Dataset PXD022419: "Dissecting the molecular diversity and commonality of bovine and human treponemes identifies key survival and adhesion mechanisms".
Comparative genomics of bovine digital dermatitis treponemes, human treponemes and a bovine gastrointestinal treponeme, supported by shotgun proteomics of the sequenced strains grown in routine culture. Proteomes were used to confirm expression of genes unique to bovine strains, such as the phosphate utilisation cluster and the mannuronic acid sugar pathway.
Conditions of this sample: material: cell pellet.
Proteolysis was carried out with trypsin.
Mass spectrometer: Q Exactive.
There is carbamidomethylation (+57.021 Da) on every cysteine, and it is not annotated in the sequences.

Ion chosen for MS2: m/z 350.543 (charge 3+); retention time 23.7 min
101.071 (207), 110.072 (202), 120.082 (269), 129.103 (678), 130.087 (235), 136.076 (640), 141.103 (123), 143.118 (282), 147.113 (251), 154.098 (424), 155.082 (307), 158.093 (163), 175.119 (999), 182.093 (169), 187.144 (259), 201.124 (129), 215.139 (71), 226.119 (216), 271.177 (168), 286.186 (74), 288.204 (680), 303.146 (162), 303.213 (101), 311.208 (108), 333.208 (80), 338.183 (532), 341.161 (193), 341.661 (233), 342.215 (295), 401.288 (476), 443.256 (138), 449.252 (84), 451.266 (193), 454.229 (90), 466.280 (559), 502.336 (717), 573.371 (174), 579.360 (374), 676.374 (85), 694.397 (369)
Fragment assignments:
| m/z | ion |
|---|---|
| 147.113 | y1 +K |
| 303.213 | y2 +R |
| 466.280 | y3 +Y |
| 579.360 | y4 +L |
| 694.397 | y5 +D |
| 129.103 | y1-H2O |
| 130.087 | y1-NH3 |
| 286.186 | y2-NH3 |
| 449.252 | y3-NH3 |
| 676.374 | y5-H2O |
| 226.119 | b3-NH3 |
| 454.229 | b5-NH3 |
| 443.256 | b8-H2O^2 |
| 136.076 | immonium Y |
Best candidate: KGGLDLYRK (confidence 99%)
PTMs: none
Molecular formula: C47H80N14O13
Calculated mass: 1048.6029 Da
Share of listed intensity explained: 34%
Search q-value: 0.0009
Order taken from the database: K1-L4